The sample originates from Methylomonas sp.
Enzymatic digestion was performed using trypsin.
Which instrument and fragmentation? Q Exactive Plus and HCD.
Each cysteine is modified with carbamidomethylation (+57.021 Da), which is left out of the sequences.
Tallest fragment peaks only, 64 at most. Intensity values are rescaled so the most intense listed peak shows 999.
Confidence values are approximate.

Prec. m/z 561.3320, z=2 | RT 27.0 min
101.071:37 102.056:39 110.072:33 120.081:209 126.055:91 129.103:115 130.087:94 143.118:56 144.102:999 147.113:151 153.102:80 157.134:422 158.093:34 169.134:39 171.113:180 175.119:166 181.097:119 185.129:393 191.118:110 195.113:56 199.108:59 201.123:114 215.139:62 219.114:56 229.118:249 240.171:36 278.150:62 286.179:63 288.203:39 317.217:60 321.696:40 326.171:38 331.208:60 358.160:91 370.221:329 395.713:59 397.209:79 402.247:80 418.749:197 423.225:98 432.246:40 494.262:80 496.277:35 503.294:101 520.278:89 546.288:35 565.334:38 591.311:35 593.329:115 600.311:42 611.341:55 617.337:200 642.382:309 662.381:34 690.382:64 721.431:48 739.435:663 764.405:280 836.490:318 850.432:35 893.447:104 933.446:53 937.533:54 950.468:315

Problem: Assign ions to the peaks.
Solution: [(129.10, "y(1)-H2O"), (130.09, "y(1)-NH3"), (147.11, "y(1)"), (157.13, "a(2)"), (185.13, "b(2)"), (286.18, "b(3)"), (317.22, "y(3)"), (321.70, "y(6)++"), (326.17, "int(PLD)"), (370.22, "y(7)++"), (397.21, "int(PLDA)"), (418.75, "y(8)++"), (423.23, "int(PPLD)"), (432.25, "y(4)"), (494.26, "int(PPLDA)"), (496.28, "int(PLDAV)"), (520.28, "int(PPPLD)"), (591.31, "int(PPPLDA)"), (593.33, "int(PPLDAV)"), (642.38, "y(6)"), (721.43, "y(7)-H2O"), (739.44, "y(7)"), (836.49, "y(8)"), (937.53, "y(9)")]

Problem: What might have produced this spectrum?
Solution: ALTPPPLDAVK, probability 99%

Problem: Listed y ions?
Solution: y1, y3, y4, y6, y7, y8 and y9.

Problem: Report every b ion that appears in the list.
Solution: b2 and b3.